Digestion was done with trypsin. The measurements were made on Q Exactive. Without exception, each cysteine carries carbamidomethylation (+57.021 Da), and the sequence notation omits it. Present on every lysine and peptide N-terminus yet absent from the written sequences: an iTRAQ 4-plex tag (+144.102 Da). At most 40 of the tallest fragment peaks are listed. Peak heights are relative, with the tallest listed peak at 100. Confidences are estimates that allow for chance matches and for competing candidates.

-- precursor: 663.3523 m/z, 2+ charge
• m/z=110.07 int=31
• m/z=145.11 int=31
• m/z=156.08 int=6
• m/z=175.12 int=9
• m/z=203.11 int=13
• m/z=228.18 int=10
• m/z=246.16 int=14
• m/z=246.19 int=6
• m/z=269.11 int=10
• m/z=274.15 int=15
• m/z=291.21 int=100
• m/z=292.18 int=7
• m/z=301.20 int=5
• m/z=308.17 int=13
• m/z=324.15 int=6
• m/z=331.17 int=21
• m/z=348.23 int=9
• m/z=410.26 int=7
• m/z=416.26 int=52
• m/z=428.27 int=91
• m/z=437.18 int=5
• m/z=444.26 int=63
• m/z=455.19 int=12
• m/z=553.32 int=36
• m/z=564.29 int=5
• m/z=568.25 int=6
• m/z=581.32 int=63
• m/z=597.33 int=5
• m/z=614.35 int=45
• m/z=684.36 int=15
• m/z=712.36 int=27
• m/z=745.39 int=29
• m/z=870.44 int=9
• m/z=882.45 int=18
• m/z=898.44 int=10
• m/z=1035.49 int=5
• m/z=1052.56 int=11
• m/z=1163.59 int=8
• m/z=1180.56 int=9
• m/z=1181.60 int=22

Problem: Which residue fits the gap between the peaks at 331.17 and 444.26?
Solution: gap=113.09; residue=leucine or isoleucine (L/I); residue mass=113.08

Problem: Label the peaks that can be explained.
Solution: 291.21 is y1 +K, 428.27 is y2 +H, 614.35 is y3 +W, 745.39 is y4 +M, 882.45 is y5 +H, 1052.56 is y7 +GL, 274.15 is b1 +E, 331.17 is b2 +G, 444.26 is b3 +L, 581.32 is b4 +H, 712.36 is b5 +M, 898.44 is b6 +W, 1035.49 is b7 +H, 410.26 is y2-H2O, 597.33 is y3-NH3, 246.16 is a1, 416.26 is a3, 553.32 is a4, 684.36 is a5, 870.44 is a6, 269.11 is int. HM, 308.17 is int. GLH, 324.15 is int. WH, 455.19 is int. HMW, 110.07 is imm(H), 145.11 is whole tag

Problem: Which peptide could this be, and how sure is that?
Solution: EGLHMWHK
Confidence in the match: 99%